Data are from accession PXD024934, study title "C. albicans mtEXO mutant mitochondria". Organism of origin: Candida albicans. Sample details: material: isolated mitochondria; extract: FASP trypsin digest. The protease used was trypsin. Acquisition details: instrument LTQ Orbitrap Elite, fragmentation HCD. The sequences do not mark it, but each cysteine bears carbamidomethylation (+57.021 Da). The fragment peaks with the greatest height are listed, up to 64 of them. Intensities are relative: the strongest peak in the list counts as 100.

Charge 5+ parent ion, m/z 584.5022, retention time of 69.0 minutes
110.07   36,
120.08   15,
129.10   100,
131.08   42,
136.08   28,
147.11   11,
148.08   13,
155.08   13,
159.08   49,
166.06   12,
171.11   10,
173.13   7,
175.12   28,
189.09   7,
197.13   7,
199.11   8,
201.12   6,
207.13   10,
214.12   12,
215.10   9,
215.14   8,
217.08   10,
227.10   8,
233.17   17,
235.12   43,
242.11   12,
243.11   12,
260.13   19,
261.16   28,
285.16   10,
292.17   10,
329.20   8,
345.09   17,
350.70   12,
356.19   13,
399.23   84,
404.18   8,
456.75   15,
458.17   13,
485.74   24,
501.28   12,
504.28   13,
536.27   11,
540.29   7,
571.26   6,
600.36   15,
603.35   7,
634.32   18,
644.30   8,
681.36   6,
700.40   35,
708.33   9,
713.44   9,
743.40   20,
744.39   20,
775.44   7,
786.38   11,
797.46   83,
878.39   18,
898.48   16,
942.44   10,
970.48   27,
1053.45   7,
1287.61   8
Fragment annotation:
110.07,imm(H)
131.08,a2
136.08,imm(Y)
155.08,internal PG
159.08,b2
171.11,internal TP-28
173.13,internal SI-28
175.12,y1
189.09,internal ST
197.13,internal PV
199.11,internal TP
201.12,internal SI
207.13,internal PH-28
215.14,internal TI
235.12,internal PH
242.11,b3-18
260.13,b3
292.17,internal YK
350.70,y6^2+
399.23,y7^2+
504.28,y4
603.35,y5
681.36,y12^2+
700.40,y6
797.46,y7
898.48,y16^2+
Leading candidate: SATPGSSTSIPHPHVTSADYKPPVTIDR
Estimated confidence: highly likely, 90%
Modified residues: none
Chemical formula: C127H200N36O43
Calculated mass: 2917.4570 Da
Mass error: +6.0 ppm
Protein match: Uncharacterized protein (CAALFM_C404130WA, Q5A5V4)
Location: 54-81
Stretches of unproven order: S1-A2, P4-H12, P13-T16, S17-K21, T25-D27